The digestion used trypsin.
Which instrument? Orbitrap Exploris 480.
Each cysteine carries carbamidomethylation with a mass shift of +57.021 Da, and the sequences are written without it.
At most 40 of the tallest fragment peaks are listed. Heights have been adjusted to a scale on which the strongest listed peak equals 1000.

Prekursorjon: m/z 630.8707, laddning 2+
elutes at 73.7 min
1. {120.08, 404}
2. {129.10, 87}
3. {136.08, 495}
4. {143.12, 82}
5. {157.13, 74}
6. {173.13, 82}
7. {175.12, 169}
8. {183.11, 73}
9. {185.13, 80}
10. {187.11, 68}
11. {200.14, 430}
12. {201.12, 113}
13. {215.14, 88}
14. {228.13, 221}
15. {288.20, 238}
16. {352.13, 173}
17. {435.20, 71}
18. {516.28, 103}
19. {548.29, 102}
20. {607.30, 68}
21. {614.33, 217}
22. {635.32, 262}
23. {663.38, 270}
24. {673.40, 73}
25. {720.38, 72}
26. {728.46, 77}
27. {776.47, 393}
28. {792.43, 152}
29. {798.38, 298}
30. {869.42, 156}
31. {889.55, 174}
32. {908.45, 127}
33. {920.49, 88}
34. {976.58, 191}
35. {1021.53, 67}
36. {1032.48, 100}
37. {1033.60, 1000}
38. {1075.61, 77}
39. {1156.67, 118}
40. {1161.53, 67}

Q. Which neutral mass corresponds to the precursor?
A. 1259.727 Da [(m/z − 1.00728) × 2].

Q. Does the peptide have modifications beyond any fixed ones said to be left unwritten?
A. None.

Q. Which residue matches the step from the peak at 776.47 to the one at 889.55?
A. With a residue mass of 113.08, leucine or isoleucine (L/I) matches the gap of 113.08.

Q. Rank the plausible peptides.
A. NLGSIIFIDLR 99%

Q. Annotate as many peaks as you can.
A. [(175.12, "y1"), (288.20, "y2"), (663.38, "y5"), (776.47, "y6"), (889.55, "y7"), (976.58, "y8"), (1033.60, "y9"), (228.13, "b2"), (200.14, "a2"), (173.13, "internal-SI-28"), (183.11, "internal-SI-18"), (201.12, "internal-SI"), (120.08, "imm. F")]